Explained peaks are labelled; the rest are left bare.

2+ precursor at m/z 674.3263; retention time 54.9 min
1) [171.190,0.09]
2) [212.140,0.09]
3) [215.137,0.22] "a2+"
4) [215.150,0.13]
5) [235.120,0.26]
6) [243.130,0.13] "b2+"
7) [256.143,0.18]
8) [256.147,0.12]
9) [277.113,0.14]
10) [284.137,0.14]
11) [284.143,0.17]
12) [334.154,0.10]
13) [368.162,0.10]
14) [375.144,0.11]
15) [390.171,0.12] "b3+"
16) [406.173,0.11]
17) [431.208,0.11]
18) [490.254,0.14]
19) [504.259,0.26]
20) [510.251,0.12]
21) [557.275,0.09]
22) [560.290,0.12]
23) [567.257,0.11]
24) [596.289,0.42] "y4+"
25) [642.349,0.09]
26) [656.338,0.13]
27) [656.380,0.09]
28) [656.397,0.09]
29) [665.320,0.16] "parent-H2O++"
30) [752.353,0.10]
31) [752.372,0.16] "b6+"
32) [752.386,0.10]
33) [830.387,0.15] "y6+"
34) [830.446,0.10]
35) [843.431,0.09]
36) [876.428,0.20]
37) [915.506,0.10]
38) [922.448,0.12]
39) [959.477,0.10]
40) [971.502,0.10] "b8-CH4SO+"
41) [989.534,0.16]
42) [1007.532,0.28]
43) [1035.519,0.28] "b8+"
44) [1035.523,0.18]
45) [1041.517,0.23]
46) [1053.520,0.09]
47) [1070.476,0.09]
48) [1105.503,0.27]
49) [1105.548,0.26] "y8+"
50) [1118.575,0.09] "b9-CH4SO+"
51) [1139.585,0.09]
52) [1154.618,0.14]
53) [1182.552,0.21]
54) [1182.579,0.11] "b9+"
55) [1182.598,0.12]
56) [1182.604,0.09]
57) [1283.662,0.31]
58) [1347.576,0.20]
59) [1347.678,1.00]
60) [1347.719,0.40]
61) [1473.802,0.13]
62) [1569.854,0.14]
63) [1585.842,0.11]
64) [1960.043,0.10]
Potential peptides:
#1 IEM(ox)KPHPWFF (highly likely)
Theoretical neutral mass: 1346.6482 Da
Precursor error: -7.5 ppm
Bond coverage: 6 of 9
Protein's organism: Homo sapiens
Order not shown by the fragments: I1-E2, P5-H6, P7-W8

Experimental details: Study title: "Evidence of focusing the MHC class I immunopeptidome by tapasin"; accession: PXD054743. The sample was sourced from Homo sapiens. Recorded for this sample: strain: LCL 721.220; material: B-lymphoblast cell line; genotype: HLA-B*44:05 W147A mutant with tapasin; extract: MHC class I immunoaffinity purified peptides, acid eluted; fraction: 4. Sample preparation did not include digestion with a protease. The instrument in this experiment was TripleTOF 5600.